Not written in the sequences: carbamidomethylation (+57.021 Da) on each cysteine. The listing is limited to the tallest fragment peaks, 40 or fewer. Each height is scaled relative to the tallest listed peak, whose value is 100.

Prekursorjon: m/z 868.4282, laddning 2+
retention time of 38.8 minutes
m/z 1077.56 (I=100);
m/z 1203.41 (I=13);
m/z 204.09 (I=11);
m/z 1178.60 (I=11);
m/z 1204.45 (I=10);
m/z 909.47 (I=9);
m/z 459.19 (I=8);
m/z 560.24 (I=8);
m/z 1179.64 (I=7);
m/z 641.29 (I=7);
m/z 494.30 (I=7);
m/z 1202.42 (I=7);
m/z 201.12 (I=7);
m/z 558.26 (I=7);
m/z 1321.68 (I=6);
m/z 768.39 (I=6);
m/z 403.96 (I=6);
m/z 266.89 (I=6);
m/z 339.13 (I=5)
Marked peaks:
1077.56 y11
1178.60 y12
909.47 y9
641.29 b8-H2O
494.30 y4
201.12 b2
558.26 b7
Top candidate: VTGGGDATPAGTAGEALYK [highly likely, 90%]
Precursor error: -0.3 ppm; Share of listed intensity explained: 61%; Bond coverage: 5 of 18; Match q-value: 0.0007; Source protein: AA9 family lytic polysaccharide monooxygenase AA17 (AA17, Q2UGM5); Residues: 204-222; Protein's organism: Aspergillus oryzae; Measured neutral mass: 1734.842 Da

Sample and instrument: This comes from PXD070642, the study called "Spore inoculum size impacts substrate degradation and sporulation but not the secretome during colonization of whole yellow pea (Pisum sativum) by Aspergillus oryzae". Species listed for the study: Lathyrus oleraceus and Aspergillus oryzae RIB40. The study asks how spore inoculum size affects solid-state fermentation of whole yellow pea by Aspergillus oryzae, grown for 7 days. Aqueous extracts of colonized peas from different inoculum sizes were compared by secretome proteomics, alongside enzyme assays, colonization, biomass loss and sporulation. Recorded for this sample: material: aqueous extract of colonized pea; time: 7 days; medium: whole yellow pea (solid-state fermentation). The enzyme used for digestion was trypsin. These spectra were measured on Orbitrap Exploris 480.